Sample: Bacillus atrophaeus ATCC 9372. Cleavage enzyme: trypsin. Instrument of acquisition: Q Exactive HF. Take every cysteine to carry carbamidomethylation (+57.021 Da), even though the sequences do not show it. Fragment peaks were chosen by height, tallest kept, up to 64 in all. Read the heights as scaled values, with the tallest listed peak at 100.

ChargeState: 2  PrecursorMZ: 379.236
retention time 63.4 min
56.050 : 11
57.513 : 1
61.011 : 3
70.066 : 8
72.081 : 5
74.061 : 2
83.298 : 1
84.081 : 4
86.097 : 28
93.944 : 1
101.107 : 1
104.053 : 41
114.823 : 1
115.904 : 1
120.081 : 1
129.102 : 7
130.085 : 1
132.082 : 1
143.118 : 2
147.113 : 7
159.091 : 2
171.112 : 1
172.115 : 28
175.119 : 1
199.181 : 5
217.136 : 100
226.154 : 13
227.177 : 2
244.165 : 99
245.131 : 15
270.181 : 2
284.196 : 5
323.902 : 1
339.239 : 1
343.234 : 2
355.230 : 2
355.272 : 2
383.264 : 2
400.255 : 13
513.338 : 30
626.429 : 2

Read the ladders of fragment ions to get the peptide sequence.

From precursor m/z 379.236 and charge 2+, the neutral mass comes to 756.457 Da.

y series, C-terminal residue first, counted from water plus a proton (19.018):
y1 147.113: +128.095 = K
y2 244.165: +97.052 = P
y3 343.234: +99.069 = V
y4 400.255: +57.021 = G
y5 513.338: +113.083 = L/I
y6 626.429: +113.091 = L/I
End of the y ladder to MH+: 131.04 = M

Peptide matched to the spectrum: MIIGVPK, computed mass 756.457 Da. These steps cannot tell L from I.

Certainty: very high
Annotation:
ion	m/z
a2	217.136
y2	244.165
imm(M)	104.053
y5	513.338
imm(L/I)	86.097
b2	245.131
y2-H2O	226.154
y4	400.255
imm(P)	70.066
y1-H2O	129.102
y1	147.113
imm(V)	72.081
internal II-CO	199.181
internal IIG	284.196
imm(K-NH3)	84.081
internal II	227.177
internal IGV	270.181
y3	343.234
internal IG-CO	143.118
internal IIGV	383.264
y6	626.429
imm(K)	101.107
internal IG	171.112
y1-NH3	130.085